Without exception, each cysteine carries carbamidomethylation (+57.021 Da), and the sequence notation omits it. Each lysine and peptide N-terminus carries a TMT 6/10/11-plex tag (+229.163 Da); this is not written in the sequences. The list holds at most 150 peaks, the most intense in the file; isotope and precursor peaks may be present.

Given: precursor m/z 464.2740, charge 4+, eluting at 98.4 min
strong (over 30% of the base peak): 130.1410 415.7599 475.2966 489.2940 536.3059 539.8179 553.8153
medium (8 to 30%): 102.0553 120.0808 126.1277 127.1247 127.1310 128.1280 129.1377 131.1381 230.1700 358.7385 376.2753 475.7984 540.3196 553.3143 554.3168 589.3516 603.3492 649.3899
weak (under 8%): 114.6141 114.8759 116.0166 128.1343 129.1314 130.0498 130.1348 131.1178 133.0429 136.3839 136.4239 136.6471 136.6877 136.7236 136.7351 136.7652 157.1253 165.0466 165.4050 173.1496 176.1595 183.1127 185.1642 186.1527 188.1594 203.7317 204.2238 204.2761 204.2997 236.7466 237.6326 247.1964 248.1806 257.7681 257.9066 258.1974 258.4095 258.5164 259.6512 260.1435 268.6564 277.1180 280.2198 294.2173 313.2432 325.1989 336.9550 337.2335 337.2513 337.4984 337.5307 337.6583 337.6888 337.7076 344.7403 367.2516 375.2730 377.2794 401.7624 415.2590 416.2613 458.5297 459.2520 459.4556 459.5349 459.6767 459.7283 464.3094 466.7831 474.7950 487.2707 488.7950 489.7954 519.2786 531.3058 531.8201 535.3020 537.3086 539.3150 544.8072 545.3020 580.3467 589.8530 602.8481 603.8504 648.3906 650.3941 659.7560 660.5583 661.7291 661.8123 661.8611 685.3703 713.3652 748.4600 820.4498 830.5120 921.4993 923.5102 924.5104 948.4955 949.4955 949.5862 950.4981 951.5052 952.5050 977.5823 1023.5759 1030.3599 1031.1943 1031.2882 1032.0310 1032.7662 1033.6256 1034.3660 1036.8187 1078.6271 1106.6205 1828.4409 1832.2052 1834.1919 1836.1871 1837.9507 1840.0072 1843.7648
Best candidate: KENFEVLCK [0.99]
Mods: only the fixed ones
Molecular formula: C75[13C]12H143N16[15N]3O22S
Precursor error: -1.1 ppm
Explained intensity: 68%
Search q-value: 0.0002
Source protein: Serotransferrin (TF, Q29443)
Protein positions: 582-590
Species: Bos taurus
Neutral mass: 1853.067 Da
Stretches of unproven order: none
Matched peaks: 102.0553 is imm. E, 120.0808 is imm. F, 126.1277 is reporter, 127.1247 is reporter, 127.1310 is reporter, 128.1280 is reporter, 128.1343 is reporter, 129.1314 is reporter, 129.1377 is reporter, 130.1348 is reporter, 130.1410 is reporter, 131.1381 is reporter, 133.0429 is imm. C(cam), 230.1700 is tag ion, 260.1435 is y2-NH3++, 268.6564 is y2++, 277.1180 is internal FE, 294.2173 is b1++, 325.1989 is y3++, 358.7385 is b2++, 376.2753 is y1, 377.2794 is y1 isotope, 415.7599 is b3++, 416.2613 is b3++ isotope, 489.2940 is b4++, 489.7954 is b4++ isotope, 519.2786 is y2-NH3, 536.3059 is y2, 537.3086 is y2 isotope, 544.8072 is b5-H2O++, 545.3020 is b5-NH3++, 553.8153 is b5++, 554.3168 is b5++ isotope, 603.3492 is b6++, 603.8504 is b6++ isotope, 649.3899 is y3, 650.3941 is y3 isotope, 748.4600 is y4, 830.5120 is b3, 949.5862 is a4, 977.5823 is b4, 1078.6271 is a5, 1106.6205 is b5

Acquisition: This one is from Mus musculus. The sample: material: primary lung fibroblasts; tmt channels: control, hypoosmotic, hyperosmotic, low temperature, high temperature (duplicates) mixed in one run. Digestion protease: trypsin. Note that the data were acquired on Q Exactive with HCD fragmentation.